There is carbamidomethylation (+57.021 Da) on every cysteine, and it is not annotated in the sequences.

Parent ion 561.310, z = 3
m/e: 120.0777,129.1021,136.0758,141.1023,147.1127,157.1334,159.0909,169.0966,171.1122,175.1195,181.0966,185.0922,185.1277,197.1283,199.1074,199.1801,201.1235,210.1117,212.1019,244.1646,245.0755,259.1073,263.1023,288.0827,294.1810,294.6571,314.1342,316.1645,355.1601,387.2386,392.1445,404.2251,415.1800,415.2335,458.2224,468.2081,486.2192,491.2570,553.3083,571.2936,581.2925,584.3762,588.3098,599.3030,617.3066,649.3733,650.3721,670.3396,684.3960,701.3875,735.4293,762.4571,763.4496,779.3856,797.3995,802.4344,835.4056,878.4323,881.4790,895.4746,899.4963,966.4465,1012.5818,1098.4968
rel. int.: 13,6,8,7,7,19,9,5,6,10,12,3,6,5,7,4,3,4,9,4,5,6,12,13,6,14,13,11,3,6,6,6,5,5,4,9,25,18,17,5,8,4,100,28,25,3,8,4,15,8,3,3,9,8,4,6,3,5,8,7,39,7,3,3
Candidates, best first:
1) AIPTDTAIPTIPSAASR (confidence 99%)
Modifications: none | Calculated monoisotopic mass: 1680.9046 Da | Bonds covered: 10 of 16 | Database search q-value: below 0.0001 | Protein: Acetolactate synthase (SMACR_01814, A0A8S9A3I5) | Position in protein: 257-273 | Species: Sordaria macrospora | Precursor neutral mass: 1680.908 Da | Stretches of unproven order: A1-I2, P3-T6, A14-S16
Marked peaks: y6 (588.3098), y9 (899.4963), b6 (599.3030), internal-PTDTA (486.2192), a2 (157.1334), y5 (491.2570), y6++ (294.6571), internal-PTD (314.1342), internal-PT-H2O (181.0966), y3-NH3 (316.1645), y1 (175.1195), y9-H2O (881.4790), y7 (701.3875), b6-H2O (581.2925), internal-PT (199.1074), internal-PT-CO (171.1122), y8 (802.4344), y4 (404.2251), b2 (185.1277), y6-NH3 (571.2936), internal-PTDT (415.1800), b7 (670.3396), y10 (1012.5818), internal-PS (185.0922)

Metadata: Sampled organism(s): Sordaria macrospora. Conditions of this sample: strain: R19027 (wild type); genotype: wild type; genome: PRJNA391581; material: mycelium; time: 7 days; medium: BMM liquid medium; method: trypsin digestion, pH 8. Proteolytic enzyme: trypsin.